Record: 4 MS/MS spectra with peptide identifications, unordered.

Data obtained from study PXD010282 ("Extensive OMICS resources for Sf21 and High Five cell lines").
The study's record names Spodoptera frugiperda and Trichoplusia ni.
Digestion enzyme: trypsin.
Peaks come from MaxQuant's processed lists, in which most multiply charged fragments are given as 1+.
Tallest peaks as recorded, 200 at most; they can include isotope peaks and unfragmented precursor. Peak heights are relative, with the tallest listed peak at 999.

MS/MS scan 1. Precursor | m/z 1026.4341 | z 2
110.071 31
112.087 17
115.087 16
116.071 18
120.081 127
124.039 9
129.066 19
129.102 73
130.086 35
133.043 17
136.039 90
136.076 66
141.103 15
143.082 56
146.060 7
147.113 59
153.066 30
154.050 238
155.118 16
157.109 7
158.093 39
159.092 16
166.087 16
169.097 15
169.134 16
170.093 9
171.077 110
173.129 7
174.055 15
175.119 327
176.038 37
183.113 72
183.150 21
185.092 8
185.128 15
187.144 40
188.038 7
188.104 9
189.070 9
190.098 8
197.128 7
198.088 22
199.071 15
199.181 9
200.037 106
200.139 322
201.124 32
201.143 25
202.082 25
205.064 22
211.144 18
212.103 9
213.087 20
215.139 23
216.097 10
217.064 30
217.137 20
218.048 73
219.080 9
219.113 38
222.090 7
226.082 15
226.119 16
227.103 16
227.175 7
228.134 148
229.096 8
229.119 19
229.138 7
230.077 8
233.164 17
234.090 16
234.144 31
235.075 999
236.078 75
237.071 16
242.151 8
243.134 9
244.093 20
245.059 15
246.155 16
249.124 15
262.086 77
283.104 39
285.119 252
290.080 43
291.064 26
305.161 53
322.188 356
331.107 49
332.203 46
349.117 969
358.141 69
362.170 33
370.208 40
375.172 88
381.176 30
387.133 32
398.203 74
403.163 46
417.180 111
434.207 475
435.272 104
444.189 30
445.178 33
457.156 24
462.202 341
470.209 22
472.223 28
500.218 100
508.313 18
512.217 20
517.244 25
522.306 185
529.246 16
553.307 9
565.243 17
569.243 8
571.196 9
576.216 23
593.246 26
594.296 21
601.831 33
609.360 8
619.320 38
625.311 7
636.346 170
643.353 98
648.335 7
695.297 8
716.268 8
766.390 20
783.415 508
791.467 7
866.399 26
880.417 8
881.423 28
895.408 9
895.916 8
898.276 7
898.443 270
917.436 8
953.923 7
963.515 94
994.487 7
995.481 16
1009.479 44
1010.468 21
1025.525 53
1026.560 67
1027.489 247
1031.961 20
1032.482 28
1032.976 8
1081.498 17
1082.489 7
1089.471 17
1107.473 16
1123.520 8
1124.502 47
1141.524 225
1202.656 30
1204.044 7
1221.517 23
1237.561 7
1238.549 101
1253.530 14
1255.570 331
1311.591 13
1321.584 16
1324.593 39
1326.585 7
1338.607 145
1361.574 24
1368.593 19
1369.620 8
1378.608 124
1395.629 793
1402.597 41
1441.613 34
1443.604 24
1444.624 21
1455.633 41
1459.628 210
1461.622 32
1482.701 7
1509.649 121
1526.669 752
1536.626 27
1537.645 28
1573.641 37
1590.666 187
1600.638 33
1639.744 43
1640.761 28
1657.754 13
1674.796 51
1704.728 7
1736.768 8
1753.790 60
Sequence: SM(ox)NIMGM(ox)NNEDFNSIFR
Match probability: 99%
Also possible: none close
Molecular formula: C84H130N24O30S3
Explained peaks:
immonium R-NH3 112.087
immonium F 120.081
y1-H2O 157.109
y1-NH3 158.093
b2-CH4SO 171.077
int(SI-CO) 173.129
y1 175.119
int(SI-H2O) 183.113
int(MG) 189.070
int(NI-CO) 200.139
int(SI) 201.124
int(NI-CO) isotope 201.143
int(NS) 202.082
int(GM(ox)) 205.064
int(NE-CO) 216.097
b2-H2O 217.064
int(NE-H2O) 226.082
int(NI) 228.134
int(NI) isotope 229.138
int(M(ox)N-CO) 234.090
b2 235.075
b2 isotope 236.078
int(NE) 244.093
int(M(ox)N) 262.086
b3-CH4SO 285.119
y2-NH3 305.161
y2 322.188
b3-H2O 331.107
b3 349.117
int(M(ox)NI) 375.172
b4-CH4SO 398.203
a4 434.207
y3 435.272
b4-H2O 444.189
b4-NH3 445.178
b4 462.202
y4 522.306
b5-CH4SO 529.246
a5 565.243
b5-NH3 576.216
b5 593.246
y5-NH3 619.320
y5 636.346
y6-NH3 766.390
y6 783.415
y7-NH3 881.423
y7 898.443
y8-H2O 1009.479
y9-H2O 1123.520
y9-NH3 1124.502
y9 1141.524
y10-H2O 1237.561
y10-NH3 1238.549
y10 1255.570
y11-CH4SO 1338.607
y12-CH4SO 1395.629
y11 1402.597
y12-H2O 1441.613
y12 1459.628
y13-CH4SO 1526.669
y13-NH3 1573.641
y13 1590.666
y14-CH4SO 1639.744
y14-CH4SO isotope 1640.761
y15-CH4SO 1753.790

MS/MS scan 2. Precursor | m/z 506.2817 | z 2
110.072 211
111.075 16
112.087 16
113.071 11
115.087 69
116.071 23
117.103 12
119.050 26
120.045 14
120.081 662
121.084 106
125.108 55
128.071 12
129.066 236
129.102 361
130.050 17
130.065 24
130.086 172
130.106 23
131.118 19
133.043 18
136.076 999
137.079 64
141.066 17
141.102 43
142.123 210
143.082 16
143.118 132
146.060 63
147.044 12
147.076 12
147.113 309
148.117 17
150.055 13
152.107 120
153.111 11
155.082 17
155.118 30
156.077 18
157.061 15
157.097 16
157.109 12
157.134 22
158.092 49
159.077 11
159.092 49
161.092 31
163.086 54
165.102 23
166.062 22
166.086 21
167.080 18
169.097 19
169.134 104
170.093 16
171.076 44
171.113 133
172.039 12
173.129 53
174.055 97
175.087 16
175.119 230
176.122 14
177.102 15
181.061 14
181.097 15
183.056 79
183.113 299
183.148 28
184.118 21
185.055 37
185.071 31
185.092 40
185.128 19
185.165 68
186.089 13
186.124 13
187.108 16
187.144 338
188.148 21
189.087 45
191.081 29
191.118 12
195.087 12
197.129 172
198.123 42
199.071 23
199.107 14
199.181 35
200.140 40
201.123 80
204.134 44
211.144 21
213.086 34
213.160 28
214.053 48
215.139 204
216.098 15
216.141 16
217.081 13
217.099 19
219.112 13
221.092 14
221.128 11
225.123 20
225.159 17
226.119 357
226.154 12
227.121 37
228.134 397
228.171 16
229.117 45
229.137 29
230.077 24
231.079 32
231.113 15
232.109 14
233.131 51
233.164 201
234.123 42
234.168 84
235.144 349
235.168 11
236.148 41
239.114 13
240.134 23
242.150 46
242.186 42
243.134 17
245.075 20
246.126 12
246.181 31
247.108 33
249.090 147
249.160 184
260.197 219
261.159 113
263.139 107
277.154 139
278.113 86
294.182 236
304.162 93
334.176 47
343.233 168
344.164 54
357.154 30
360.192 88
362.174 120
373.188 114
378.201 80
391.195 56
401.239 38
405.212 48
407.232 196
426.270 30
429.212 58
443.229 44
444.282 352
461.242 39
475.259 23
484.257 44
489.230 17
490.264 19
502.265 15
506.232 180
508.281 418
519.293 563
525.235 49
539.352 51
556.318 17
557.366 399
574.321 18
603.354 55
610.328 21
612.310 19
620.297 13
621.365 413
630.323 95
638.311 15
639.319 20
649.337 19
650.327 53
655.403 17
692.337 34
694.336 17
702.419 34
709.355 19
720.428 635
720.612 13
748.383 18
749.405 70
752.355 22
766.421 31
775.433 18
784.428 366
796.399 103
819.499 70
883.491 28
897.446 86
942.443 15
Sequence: GAVYLTM(ox)LK
Match probability: 99%
Also possible: none close
Molecular formula: C46H78N10O13S
Explained peaks:
b2 129.066
y1-H2O 129.102
y1-NH3 130.086
immonium Y 136.076
immonium Y isotope 137.079
y1 147.113
y1 isotope 148.117
a3 200.140
b3 228.134
b3 isotope 229.137
y2-H2O 242.186
y2 260.197
int(AVY) 334.176
y3-CH4SO 343.233
int(LTM(ox)-H2O) 344.164
int(YLT-H2O) 360.192
int(LTM(ox)) 362.174
b4-H2O 373.188
int(YLT) 378.201
b4 391.195
y3 407.232
y4-CH4SO 444.282
int(LTM(ox)L) 475.259
y4-H2O 490.264
y4 508.281
int(YLTM(ox)) 525.235
y5-CH4SO 557.366
y5-H2O 603.354
y5 621.365
y6-CH4SO 720.428
y6-H2O 766.421
y6 784.428
y7-CH4SO 819.499
y7 883.491

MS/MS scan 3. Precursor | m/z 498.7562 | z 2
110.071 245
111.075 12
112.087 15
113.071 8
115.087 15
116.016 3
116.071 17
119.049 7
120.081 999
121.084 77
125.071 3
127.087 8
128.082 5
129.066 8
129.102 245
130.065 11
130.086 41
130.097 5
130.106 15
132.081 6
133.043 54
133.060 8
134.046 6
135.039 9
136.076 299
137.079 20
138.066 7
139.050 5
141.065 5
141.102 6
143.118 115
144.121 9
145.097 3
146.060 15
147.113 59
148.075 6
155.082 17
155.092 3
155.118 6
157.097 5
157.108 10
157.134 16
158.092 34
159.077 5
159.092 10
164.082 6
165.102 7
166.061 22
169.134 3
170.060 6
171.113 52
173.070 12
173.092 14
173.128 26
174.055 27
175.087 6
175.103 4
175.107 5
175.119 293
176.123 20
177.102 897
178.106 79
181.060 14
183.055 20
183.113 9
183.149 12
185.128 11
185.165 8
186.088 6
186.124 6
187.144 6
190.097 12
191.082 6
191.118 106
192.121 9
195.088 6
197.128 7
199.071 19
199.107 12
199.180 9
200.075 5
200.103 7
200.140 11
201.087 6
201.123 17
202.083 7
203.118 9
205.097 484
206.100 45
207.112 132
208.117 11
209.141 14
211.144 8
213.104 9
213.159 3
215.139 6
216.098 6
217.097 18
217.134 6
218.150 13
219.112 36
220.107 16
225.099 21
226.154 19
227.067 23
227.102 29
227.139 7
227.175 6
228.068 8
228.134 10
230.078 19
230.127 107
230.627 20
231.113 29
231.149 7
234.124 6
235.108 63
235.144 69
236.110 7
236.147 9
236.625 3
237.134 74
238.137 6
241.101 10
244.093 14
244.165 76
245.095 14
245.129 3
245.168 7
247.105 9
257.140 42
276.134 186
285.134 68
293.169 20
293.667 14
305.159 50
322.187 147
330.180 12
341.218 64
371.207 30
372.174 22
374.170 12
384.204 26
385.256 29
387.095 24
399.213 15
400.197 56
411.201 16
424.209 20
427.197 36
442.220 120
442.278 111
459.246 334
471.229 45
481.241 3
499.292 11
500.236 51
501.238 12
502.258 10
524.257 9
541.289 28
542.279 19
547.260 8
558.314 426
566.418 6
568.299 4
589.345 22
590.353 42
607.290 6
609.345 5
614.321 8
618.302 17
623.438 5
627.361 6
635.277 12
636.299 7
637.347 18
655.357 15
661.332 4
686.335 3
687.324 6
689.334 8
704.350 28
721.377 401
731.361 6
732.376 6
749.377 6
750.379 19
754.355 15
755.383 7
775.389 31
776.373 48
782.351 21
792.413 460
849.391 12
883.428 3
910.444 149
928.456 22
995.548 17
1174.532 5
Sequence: GFAYVHFR
Match probability: 99%
Also possible: none close
Molecular formula: C49H65N13O10
Explained peaks:
immonium H 110.071
immonium H isotope 111.075
immonium R-NH3 112.087
immonium F 120.081
immonium F isotope 121.084
immonium Y 136.076
immonium Y isotope 137.079
y1-H2O 157.108
y1-NH3 158.092
y1 175.119
y1 isotope 176.123
a2 177.102
a2 isotope 178.106
int(FA-CO) 191.118
int(FA-CO) isotope 192.121
b2 205.097
b2 isotope 206.100
int(AY-CO) 207.112
int(AY-CO) isotope 208.117
int(VH-CO) 209.141
int(FA) 219.112
int(AY) 235.108
int(AY) isotope 236.110
int(VH) 237.134
int(VH) isotope 238.137
int(HF-CO) 257.140
b3 276.134
int(HF) 285.134
y2-NH3 305.159
y2 322.187
int(VHF) 384.204
int(YVH) 400.197
y3-NH3 442.220
y3 459.246
int(FAYV) 481.241
y4-NH3 541.289
y4 558.314
y5-NH3 704.350
y5 721.377
y6-NH3 775.389
y6 792.413

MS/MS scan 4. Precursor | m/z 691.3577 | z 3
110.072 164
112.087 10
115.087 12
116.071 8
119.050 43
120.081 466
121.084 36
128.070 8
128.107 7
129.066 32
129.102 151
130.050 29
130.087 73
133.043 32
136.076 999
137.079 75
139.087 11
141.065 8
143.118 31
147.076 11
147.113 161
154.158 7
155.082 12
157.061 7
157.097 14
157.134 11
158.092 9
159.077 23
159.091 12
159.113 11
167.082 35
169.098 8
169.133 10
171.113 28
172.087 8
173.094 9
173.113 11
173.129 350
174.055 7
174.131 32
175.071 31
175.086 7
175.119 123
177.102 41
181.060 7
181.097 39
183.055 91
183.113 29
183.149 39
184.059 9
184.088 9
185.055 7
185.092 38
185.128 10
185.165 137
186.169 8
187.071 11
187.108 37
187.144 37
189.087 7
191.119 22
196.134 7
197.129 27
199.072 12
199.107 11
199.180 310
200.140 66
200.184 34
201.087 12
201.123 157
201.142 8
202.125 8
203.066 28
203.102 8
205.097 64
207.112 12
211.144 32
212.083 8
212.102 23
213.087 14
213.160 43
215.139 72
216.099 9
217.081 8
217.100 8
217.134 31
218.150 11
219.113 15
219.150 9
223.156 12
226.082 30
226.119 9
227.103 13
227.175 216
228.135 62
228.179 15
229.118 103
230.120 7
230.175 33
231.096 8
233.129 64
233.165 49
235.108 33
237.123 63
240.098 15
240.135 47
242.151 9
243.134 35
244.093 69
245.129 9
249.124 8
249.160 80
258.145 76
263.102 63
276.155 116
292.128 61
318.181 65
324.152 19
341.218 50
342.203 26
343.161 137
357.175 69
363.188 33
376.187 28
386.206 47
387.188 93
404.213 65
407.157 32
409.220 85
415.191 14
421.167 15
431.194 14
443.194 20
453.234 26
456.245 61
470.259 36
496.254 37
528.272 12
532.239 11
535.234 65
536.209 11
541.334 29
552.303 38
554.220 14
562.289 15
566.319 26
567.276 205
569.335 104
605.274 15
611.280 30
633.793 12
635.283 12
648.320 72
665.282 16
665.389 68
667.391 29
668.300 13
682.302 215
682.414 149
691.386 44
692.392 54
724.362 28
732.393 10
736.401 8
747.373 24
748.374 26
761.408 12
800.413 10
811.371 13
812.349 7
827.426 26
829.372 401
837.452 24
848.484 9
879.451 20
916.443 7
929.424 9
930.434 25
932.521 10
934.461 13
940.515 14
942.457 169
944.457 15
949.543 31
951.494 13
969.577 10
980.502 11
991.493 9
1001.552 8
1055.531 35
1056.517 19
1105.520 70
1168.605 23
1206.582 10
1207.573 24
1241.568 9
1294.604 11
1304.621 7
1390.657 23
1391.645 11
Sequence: ILVENLPSTYLFDYQEK
Match probability: 99%
Also possible: none close
Molecular formula: C97H146N20O30
Explained peaks:
immonium F 120.081
immonium F isotope 121.084
y1-H2O 129.102
y1-NH3 130.087
immonium Y 136.076
immonium Y isotope 137.079
y1 147.113
int(PS-CO) 157.097
int(PS-H2O) 167.082
int(LP-CO) 183.149
int(PS) 185.092
int(LV-CO) 185.165
int(LV-CO) isotope 186.169
int(ST) 189.087
a2 199.180
int(NL-CO) 200.140
a2 isotope 200.184
int(VE-CO) 201.123
int(VE-CO) isotope 202.125
int(LP) 211.144
int(LV) 213.160
int(EN-CO) 216.099
int(EN-H2O) 226.082
b2 227.175
int(NL) 228.135
b2 isotope 228.179
int(VE) 229.118
int(VE) isotope 230.120
int(FD-CO) 235.108
int(EN) 244.093
y2-H2O 258.145
int(FD) 263.102
y2 276.155
int(YQ) 292.128
int(LVE) 342.203
int(VEN) 343.161
int(ENL) 357.175
int(LFD) 376.187
y3-H2O 386.206
y3-NH3 387.188
y3 404.213
int(DYQ) 407.157
y6 2+ 415.191
int(LVEN) 456.245
a5 541.334
b5-NH3 552.303
int(FDYQ) 554.220
int(PSTYL) 562.289
y4 567.276
b5 569.335
y5-NH3 665.282
b6-NH3 665.389
y5 682.302
b6 682.414
y6-NH3 812.349
y6 829.372
b8-H2O 848.484
y7 942.457
b9-H2O 949.543
y8 1105.520
y11 1390.657